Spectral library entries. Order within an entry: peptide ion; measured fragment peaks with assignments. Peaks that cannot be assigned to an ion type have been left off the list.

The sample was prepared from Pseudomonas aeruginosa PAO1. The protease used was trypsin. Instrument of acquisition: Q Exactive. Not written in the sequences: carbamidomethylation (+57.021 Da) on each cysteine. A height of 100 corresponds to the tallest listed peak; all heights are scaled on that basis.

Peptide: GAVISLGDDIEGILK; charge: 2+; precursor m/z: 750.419
171.111 3 int AV
173.128 13 int IS-28
183.112 31 int IS-18
185.164 19 int VI-28
200.138 10 a3
201.123 19 int IS
213.159 8 int VI
228.133 100 b3
260.196 19 y2
288.081 3 int GDD
300.154 10 int IEG
313.223 12 a4
341.218 4 b4
373.170 2 int SLGD
400.254 3 a5
401.164 4 int LGDD
410.238 25 b5-18
415.180 3 int DIEG
428.249 13 b5
430.300 30 y4
541.334 4 b6
559.343 23 y5
672.421 13 y6
787.453 10 y7
902.478 11 y8
959.502 71 y9
1072.586 28 y10
1159.616 88 y11
1272.695 19 y12
Estimated confidence: secure, 99%

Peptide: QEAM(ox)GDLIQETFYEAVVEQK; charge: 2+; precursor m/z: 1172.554
219.079 6 int AM(ox)
230.112 9 a2
240.096 10 b2-18
241.082 9 b2-17
257.159 7 y2-18
258.108 28 b2
258.144 22 y2-17
275.171 22 y2
312.119 27 b3-17
320.092 11 int M(ox)GD
329.144 32 b3
357.178 10 int VEQ
364.148 8 int YEA
386.203 46 y3-18
404.213 30 y3
433.173 7 int M(ox)GDL
458.167 12 b4-18
459.151 39 b4-17
503.281 64 y4
516.173 7 b5-17
602.348 31 y5
630.219 21 b6-18
631.201 100 b6-17
673.385 30 y6
744.288 22 b7-17
802.431 12 y7
856.382 10 b8-18
874.401 9 b8
965.487 10 y8
1112.569 9 y9
1131.512 8 b10
1164.039 12 prec-17^2+
1213.609 35 y10
1342.647 23 y11
1343.652 24 y11 isotope
1453.683 31 y12-17
1470.726 40 y12
1868.926 12 y16
Estimated confidence: secure, 99%

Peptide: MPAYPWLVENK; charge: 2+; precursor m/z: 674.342
159.091 6 imm(W)
169.097 59 int PA
185.164 9 int LV-28
201.105 15 a2
213.159 10 int LV
229.100 22 b2
244.129 9 y2-17
256.144 12 int PW-28
261.155 29 y2
282.127 11 b3-18
284.139 44 int PW
300.137 100 b3
332.160 47 int PAY
372.187 15 y3-18
390.195 14 y3
397.223 49 int PWL
435.206 29 a4
443.244 11 y7^2+
447.203 4 int YPW
463.200 11 b4
489.263 29 y4
496.290 21 int PWLV
524.775 5 y8^2+
560.284 4 int YPWL
602.349 20 y5
608.819 9 y10^2+
625.333 14 int PWLVE
739.377 4 int PWLVEN
788.424 12 y6
859.422 4 b7
867.474 3 y7-18
868.458 10 y7-17
885.481 98 y7
1048.546 21 y8
1119.582 19 y9
1216.634 13 y10
Estimated confidence: secure, 99%